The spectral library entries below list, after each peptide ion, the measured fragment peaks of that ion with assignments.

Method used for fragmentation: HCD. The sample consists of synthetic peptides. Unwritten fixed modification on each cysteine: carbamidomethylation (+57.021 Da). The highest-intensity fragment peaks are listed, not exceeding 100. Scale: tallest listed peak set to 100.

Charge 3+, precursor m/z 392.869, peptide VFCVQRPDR
[120.081, 13] [imm(F)]
[133.043, 1] [imm(C(cam))]
[175.119, 7] [y(1)]
[219.149, 17] [a(2)]
[232.111, 2]
[247.144, 4] [b(2)]
[308.106, 1] [FC internal]
[336.182, 2] [y(5)++]
[359.847, 3] [y(8)+++]
[385.717, 8] [y(6)++]
[387.199, 2] [y(3)]
[457.219, 3] [y(7)-NH3++]
[465.732, 94] [y(7)++]
[493.762, 1]
[530.754, 2] [y(8)-NH3++]
[539.266, 100] [y(8)++]
[544.263, 1] [CVQR internal]
[654.332, 2] [y(5)-NH3]
[756.345, 3]
[903.413, 2]
Probability: 0.99

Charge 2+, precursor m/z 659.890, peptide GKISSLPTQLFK
[120.081, 6] [imm(F)]
[129.102, 100] [y(1)-H2O]
[130.087, 4] [y(1)-NH3]
[139.087, 3]
[141.103, 5]
[147.113, 9] [y(1)]
[168.113, 3] [b(2)-H2O]
[169.097, 10] [b(2)-NH3]
[171.113, 5] [PT-CO internal]
[173.128, 4] [IS-CO internal]
[181.097, 4] [PT-H2O internal]
[186.124, 74] [b(2)]
[197.165, 5]
[199.108, 4] [PT internal]
[201.124, 4] [IS internal]
[216.135, 5]
[224.176, 2]
[230.115, 2] [TQ internal]
[233.164, 2]
[237.160, 1]
[238.118, 2]
[241.155, 4]
[242.151, 4] [QL internal]
[252.134, 2]
[254.186, 2]
[255.145, 4]
[264.171, 2]
[270.145, 11] [ISS-H2O internal]
[270.181, 9]
[271.213, 5] [a(3)]
[273.156, 2]
[276.171, 3] [y(2)-H2O]
[281.197, 30] [b(3)-H2O]
[282.180, 2] [b(3)-NH3]
[283.141, 2]
[288.155, 4] [ISS internal]
[294.181, 15] [y(2)]
[299.174, 1]
[299.208, 28] [b(3)]
[309.156, 19] [PTQ-H2O internal]
[323.208, 2]
[327.166, 38] [PTQ internal]
[329.221, 2] [KIS internal]
[343.199, 2] [TQL internal]
[344.194, 3]
[351.204, 3]
[357.214, 3]
[367.210, 2]
[368.231, 2] [b(4)-H2O]
[383.229, 2]
[386.241, 4] [b(4)]
[389.218, 2] [QLF internal]
[407.266, 10] [y(3)]
[412.254, 7]
[422.240, 3]
[423.225, 1]
[438.235, 2]
[440.251, 28] [LPTQ internal]
[455.264, 2] [b(5)-H2O]
[458.263, 2]
[473.272, 4] [b(5)]
[474.224, 2]
[491.266, 1]
[509.270, 3]
[517.315, 3] [y(4)-H2O]
[518.298, 6] [y(4)-NH3]
[525.344, 2]
[527.280, 2]
[535.324, 7] [y(4)]
[553.338, 3]
[558.360, 3] [a(6)]
[559.323, 5]
[568.351, 2] [b(6)-H2O]
[569.308, 2]
[570.293, 2]
[578.292, 2]
[579.280, 2]
[586.356, 6] [b(6)]
[587.317, 7] [PTQLF internal]
[596.303, 5]
[605.331, 2]
[614.313, 2]
[622.358, 3]
[636.369, 4] [y(5)]
[640.365, 2]
[646.358, 2]
[691.375, 2]
[699.405, 2]
[709.390, 3]
[715.416, 4] [y(6)-H2O]
[716.404, 3] [y(6)-NH3]
[727.400, 4]
[733.425, 53] [y(6)]
[846.509, 7] [y(7)]
[862.473, 2]
[912.516, 2] [b(9)]
[933.541, 8] [y(8)]
[1002.576, 1]
[1020.573, 25] [y(9)]
[1133.657, 9] [y(10)]
Probability: 0.99

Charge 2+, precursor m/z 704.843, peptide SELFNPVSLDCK
[120.081, 8] [imm(F)]
[129.102, 3] [y(1)-H2O]
[136.075, 3]
[147.113, 4] [y(1)]
[166.053, 4]
[175.119, 2]
[185.128, 2]
[189.087, 11] [a(2)]
[197.129, 2] [PV internal]
[217.081, 49] [b(2)]
[227.175, 2]
[233.164, 6] [LF-CO internal]
[234.124, 11] [FN-CO internal]
[242.149, 2]
[243.134, 2] [EL internal]
[261.160, 8] [LF internal]
[262.118, 13] [FN internal]
[279.138, 8]
[298.212, 2]
[302.169, 3] [a(3)]
[307.144, 12] [y(2)]
[311.173, 2] [NPV internal]
[312.156, 3] [b(3)-H2O]
[313.187, 17]
[330.166, 42] [b(3)]
[331.126, 2]
[355.236, 2]
[361.187, 6]
[375.202, 9] [LFN internal]
[382.160, 3]
[389.186, 2]
[392.222, 10]
[397.243, 2] [PVSL internal]
[398.277, 2]
[399.187, 4]
[406.197, 3]
[409.243, 3]
[409.710, 5] [y(7)++]
[422.170, 12] [y(3)]
[426.271, 24]
[427.184, 2]
[428.258, 2]
[444.212, 2]
[449.239, 6] [a(4)]
[459.225, 2] [b(4)-H2O]
[461.167, 2]
[462.280, 2]
[466.730, 4] [y(8)++]
[477.234, 12] [b(4)]
[502.273, 4]
[511.360, 6]
[512.274, 6] [PVSLD internal]
[520.280, 8]
[522.330, 2]
[524.219, 2]
[529.228, 3]
[535.253, 7] [y(4)]
[539.355, 21]
[546.259, 4]
[563.322, 3]
[567.197, 2]
[573.273, 3] [b(5)-H2O]
[574.247, 8] [b(5)-NH3]
[576.211, 3]
[591.329, 11]
[596.807, 4] [y(10)++]
[615.336, 2]
[622.287, 27] [y(5)]
[626.316, 2]
[644.347, 2]
[652.259, 4]
[659.377, 2]
[661.261, 11]
[676.376, 4]
[682.321, 2]
[683.273, 3]
[686.385, 3]
[687.375, 2]
[695.845, 4]
[696.837, 3]
[721.358, 6] [y(6)]
[757.344, 2]
[758.346, 3]
[770.382, 2]
[800.394, 3] [y(7)-H2O]
[818.407, 100] [y(7)]
[886.400, 2]
[887.387, 4]
[899.454, 2]
[914.459, 4]
[915.438, 3]
[932.451, 49] [y(8)]
[1012.550, 2]
[1013.534, 2]
[1046.418, 6]
[1047.417, 13]
[1079.519, 35] [y(9)]
[1145.491, 2]
[1146.482, 8]
[1192.607, 10] [y(10)]
Probability: 0.99

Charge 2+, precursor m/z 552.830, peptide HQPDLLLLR
[110.071, 10] [imm(H)]
[138.066, 2]
[147.113, 1]
[155.093, 9]
[175.119, 2] [y(1)]
[221.103, 1]
[227.175, 1] [LL internal]
[238.129, 1] [a(2)]
[248.114, 5] [b(2)-H2O]
[249.098, 16] [b(2)-NH3]
[250.119, 3]
[266.125, 73] [b(2)]
[267.109, 1]
[278.113, 1]
[288.203, 2] [y(2)]
[327.202, 1]
[341.217, 2]
[349.150, 1]
[395.265, 2]
[401.287, 3] [y(3)]
[412.291, 2]
[437.203, 2]
[440.286, 9]
[454.302, 7]
[475.295, 16] [y(8)-H2O++]
[478.205, 2] [b(4)]
[484.300, 5] [y(8)++]
[498.740, 2]
[507.744, 4]
[508.350, 2]
[514.369, 2] [y(4)]
[525.376, 7]
[535.311, 16]
[543.826, 1] [precursor-H2O++]
[544.319, 1] [precursor-NH3++]
[550.287, 2]
[627.455, 6] [y(5)]
[643.343, 2]
[756.431, 2]
[827.465, 3]
[839.534, 100] [y(7)]
[879.456, 1]
[930.538, 1] [b(8)]
[967.593, 9] [y(8)]
Probability: 0.99